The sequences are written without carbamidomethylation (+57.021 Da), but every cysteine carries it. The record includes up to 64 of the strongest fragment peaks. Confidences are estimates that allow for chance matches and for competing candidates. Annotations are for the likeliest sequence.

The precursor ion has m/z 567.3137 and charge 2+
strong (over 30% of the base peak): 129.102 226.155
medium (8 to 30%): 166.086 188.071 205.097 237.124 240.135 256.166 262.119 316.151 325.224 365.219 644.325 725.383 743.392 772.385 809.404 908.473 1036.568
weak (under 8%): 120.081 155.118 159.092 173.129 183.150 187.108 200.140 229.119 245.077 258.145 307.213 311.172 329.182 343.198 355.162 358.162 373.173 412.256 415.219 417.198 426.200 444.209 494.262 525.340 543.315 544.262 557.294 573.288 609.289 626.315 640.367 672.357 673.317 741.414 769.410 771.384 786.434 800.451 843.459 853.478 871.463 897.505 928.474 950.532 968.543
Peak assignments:
y_1 +F 166.086
y_2 +A 237.124
y_3 +K 365.219
y_4 +E 494.262
y_5 +D 609.289
y_7 +SI 809.404
y_8 +V 908.473
y_9 +K 1036.568
b_2 +PK 226.155
b_3 +V 325.224
b_4 +S 412.256
b_5 +I 525.340
b_6 +D 640.367
b_7 +E 769.410
b_8 +K 897.505
b_9 +A 968.543
b_3-18 307.213
b_9-18 950.532
a_7 741.414
EKA-18 internal 311.172
SID internal 316.151
EKA internal 329.182
DEK-18 internal 355.162
IDE internal 358.162
DEK internal 373.173
VSID internal 415.219
DEKA internal 444.209
immonium F 120.081
Peptide matches:
  PKVSIDEKAF: 99%
Formula: C52H84N12O16; Mass error: +0.0 ppm; Cleavages seen: 9 of 9; Organism: Caenorhabditis elegans; Order not shown by the fragments: none

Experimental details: Species: Caenorhabditis elegans. Sample conditions: strain: syp-4::ha(ie29); gfp::cosa-1(meIs8); genotype: HA-tagged SYP-4, GFP-tagged COSA-1; material: meiotic nuclei from germline; time: young adult (48 hours after L1); medium: peptone-enriched nematode growth medium with E. coli OP50; treatment: bait: anti-HA antibody (SYP-4::HA); extract: anti-HA immunoprecipitation, in-gel digestion. Enzymatic digestion was performed using chymotrypsin.